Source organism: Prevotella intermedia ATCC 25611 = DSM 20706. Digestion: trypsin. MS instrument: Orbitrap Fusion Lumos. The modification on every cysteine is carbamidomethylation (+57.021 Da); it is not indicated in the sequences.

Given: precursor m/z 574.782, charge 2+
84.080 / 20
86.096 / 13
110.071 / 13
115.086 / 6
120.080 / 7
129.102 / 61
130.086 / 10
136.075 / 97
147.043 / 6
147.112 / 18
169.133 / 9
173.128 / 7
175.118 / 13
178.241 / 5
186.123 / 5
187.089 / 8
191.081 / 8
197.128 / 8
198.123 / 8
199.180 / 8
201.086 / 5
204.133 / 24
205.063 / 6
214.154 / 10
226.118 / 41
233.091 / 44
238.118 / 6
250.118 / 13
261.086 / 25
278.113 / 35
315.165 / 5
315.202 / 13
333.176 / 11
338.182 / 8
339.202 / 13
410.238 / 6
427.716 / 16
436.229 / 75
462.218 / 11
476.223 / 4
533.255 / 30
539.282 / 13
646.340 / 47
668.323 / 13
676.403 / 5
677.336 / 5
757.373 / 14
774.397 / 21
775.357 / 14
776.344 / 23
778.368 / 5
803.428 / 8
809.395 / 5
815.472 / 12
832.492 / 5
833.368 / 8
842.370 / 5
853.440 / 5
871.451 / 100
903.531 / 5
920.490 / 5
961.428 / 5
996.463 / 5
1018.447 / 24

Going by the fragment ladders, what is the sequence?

The precursor ion at m/z 574.782 carries charge 2+, so its neutral mass is 1147.549 Da.

The y-ion series, read from the C-terminus, with a start of 19.018 (water plus a proton):
y1 147.112: +128.094 = K
y2 204.133: +57.021 = G
y3 333.176: +129.043 = E
y4 462.218: +129.042 = E
y5 533.255: +71.037 = A
y6 646.340: +113.085 = L/I
y7 774.397: +128.057 = Q
y8 871.451: +97.054 = P
From the end of the y ladder to the whole peptide (MH+): 277.11 = a gap, perhaps N + Y

What the steps support is <277.11>PQLAEEGK; they leave the rest open. I and L are not distinguished.

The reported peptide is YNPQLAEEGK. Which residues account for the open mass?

277.11 Da is YN, whose residues add up to 277.106.
Peptide mass: 1147.551 Da (calculated).

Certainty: 0.99
Interpreted peaks: 84.08: imm. K-NH3, 86.10: imm. L/I, 129.10: y_1-H2O, 130.09: y_1-NH3, 136.08: imm. Y, 147.11: y_1, 186.12: y_2-H2O, 198.12: internal PQ-CO, 201.09: internal AE, 204.13: y_2, 226.12: internal PQ, 250.12: a_2, 261.09: b_2-NH3, 278.11: b_2, 315.17: y_3-H2O, 333.18: y_3, 339.20: internal PQL, 410.24: internal PQLA, 427.72: y_8-NH3^2, 436.23: y_8^2, 462.22: y_4, 533.26: y_5, 539.28: internal PQLAE, 646.34: y_6, 668.32: internal PQLAEE, 757.37: y_7-NH3, 774.40: y_7, 853.44: y_8-H2O, 871.45: y_8